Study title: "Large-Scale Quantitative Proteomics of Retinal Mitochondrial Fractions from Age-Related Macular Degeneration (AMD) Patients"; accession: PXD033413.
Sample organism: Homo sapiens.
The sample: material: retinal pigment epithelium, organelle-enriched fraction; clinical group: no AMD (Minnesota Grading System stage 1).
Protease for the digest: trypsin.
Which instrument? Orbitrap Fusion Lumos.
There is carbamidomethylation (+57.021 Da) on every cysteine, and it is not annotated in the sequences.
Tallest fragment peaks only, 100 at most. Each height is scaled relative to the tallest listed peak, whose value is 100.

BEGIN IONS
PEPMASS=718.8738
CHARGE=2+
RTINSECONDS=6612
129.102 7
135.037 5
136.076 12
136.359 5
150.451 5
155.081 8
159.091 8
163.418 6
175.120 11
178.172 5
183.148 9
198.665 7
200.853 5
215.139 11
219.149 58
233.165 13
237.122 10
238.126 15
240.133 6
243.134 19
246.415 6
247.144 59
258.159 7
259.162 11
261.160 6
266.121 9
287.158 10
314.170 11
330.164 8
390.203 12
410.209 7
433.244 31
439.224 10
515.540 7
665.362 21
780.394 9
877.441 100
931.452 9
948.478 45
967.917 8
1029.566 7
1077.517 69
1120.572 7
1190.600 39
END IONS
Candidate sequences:
1) VFIEAPDFETLR, almost certain
Precursor error: -1.2 ppm
Protein: MAGUK p55 subfamily member 2 (MPP2, Q14168)
Residues: 490-501
Species: Homo sapiens
Fragment annotation: y1 = 175.120, y5 = 665.362, y6 = 780.394, y7 = 877.441, y7 2+ = 439.224, y8 = 948.478, y9 = 1077.517, y10 = 1190.600, b2 = 247.144, y8-NH3 = 931.452, a2 = 219.149, int TL = 215.139, int FI-CO = 233.165, int IE = 243.134, int FI = 261.160, int IEA = 314.170, int FIE = 390.203